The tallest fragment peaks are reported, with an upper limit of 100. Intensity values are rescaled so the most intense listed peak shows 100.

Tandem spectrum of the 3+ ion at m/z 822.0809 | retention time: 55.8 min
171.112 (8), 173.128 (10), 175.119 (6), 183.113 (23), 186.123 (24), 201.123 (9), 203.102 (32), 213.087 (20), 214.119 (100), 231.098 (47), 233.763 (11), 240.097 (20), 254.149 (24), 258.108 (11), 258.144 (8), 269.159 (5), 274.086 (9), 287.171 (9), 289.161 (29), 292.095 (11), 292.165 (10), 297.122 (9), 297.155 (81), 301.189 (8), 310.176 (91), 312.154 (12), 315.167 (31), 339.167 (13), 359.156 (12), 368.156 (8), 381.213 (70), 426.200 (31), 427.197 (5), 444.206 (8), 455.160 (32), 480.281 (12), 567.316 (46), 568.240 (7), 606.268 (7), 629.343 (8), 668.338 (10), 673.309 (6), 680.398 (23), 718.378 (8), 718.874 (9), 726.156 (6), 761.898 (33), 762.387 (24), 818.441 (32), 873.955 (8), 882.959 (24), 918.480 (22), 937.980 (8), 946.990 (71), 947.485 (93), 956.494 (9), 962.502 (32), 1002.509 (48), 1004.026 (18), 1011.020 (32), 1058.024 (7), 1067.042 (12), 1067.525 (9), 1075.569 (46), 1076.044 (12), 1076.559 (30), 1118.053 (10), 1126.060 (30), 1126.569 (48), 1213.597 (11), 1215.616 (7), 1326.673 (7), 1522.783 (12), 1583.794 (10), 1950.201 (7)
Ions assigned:
310.18	y2 +YK
381.21	y3 +A
480.28	y4 +V
567.32	y5 +S
680.40	y6 +L
718.38	y12(2+)
1522.78	y13 +S
761.90	y13(2+)
818.44	y14(2+) +L
882.96	y15(2+) +E
918.48	y16(2+) +A
946.99	y17(2+) +G
1011.02	y18(2+) +Q
1126.06	y20(2+) +TE
214.12	b2 +(+43.01)-AV
315.17	b3 +T
444.21	b4 +E
292.17	y2-H2O
873.96	y15-H2O(2+)
937.98	y17-H2O(2+)
1002.51	y18-NH3(2+)
297.16	b3-H2O
426.20	b4-H2O
186.12	a2
287.17	a3
171.11	VA internal
173.13	VT-CO internal
183.11	VT-H2O internal
201.12	VT internal
203.10	TE-CO internal
213.09	TE-H2O internal
231.10	TE internal
240.10	EQ-H2O internal
258.11	EQ internal
258.14	SVA internal
359.16	TEQ internal
718.87	y12(2+)+i
947.49	y17(2+)+i
1126.57	y20(2+)+i
What it could be:
1. (+43.01)-AVTEQGAELSNEERNLLSVAYK | 0.99
Formula: C104H170N30O39
Calculated mass: 2463.2241 Da
Mass error: -1.3 ppm
Explained intensity: 72%
Bonds covered: 14 of 21
From protein: 14-3-3 protein theta (YWHAQ, P27348)
Residues: 28-49
Order not shown by the fragments: A1-V2, N11-L16, Y21-K22

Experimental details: The sample was obtained from Homo sapiens. The sample: material: lung tissue; clinical group: lung squamous cell carcinoma tumor; method: label-free LC-MS/MS, Q Exactive, basic reversed-phase fractionation; fraction: bRPLC fraction 01. Digestion of the proteins employed trypsin. MS2 fragmentation method: HCD.